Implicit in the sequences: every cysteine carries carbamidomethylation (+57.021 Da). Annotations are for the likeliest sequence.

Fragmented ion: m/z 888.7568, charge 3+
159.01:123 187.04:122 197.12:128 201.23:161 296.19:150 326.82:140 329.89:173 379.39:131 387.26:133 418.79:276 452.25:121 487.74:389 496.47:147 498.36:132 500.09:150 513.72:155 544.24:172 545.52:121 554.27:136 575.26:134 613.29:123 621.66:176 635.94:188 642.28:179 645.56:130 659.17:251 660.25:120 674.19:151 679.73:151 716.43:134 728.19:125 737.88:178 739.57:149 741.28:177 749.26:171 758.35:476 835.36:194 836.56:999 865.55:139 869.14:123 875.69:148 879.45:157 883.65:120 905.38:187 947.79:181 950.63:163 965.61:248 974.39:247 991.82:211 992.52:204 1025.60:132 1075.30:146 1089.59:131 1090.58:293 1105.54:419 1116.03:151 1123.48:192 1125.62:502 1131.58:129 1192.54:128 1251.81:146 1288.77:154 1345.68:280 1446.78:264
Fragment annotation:
y7+: 739.57
y8+: 836.56
y8++: 418.79
y9+: 965.61
y10+: 1125.62
y11+: 1288.77
y12+: 1345.68
y13+: 1446.78
b6+: 659.17
b7+: 758.35
b8+: 905.38
b9+: 992.52
b10+: 1105.54
b9-H2O+: 974.39
b9-H2O++: 487.74
b21-H2O++: 1131.58
y6+ or b6-NH3+: 642.28
b6+ iso1: 660.25
Possible identities:
* HGGEDYVFSLLTGYCEPPTGVSLR(+10) (99%)
Monoisotopic mass: 2663.2565 Da; Precursor error: -3.0 ppm; Matched intensity: 44%; Bond coverage: 12 of 23; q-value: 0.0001; Taxon: Homo sapiens

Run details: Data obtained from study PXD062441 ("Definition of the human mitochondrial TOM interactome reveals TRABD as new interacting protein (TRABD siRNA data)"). Species of origin: Homo sapiens. Sample details: strain: HEK293 Flp-In T-REx; material: whole cell lysate; medium: SILAC DMEM high glucose with 10% dialyzed FBS; time: 72 h after siRNA transfection; silac mix: TRABD siRNA versus non-targeting siRNA. Digestion: trypsin. Fragmentation by HCD; spectra measured on Orbitrap Ascend. Fragment tolerance: 0.5 m/z.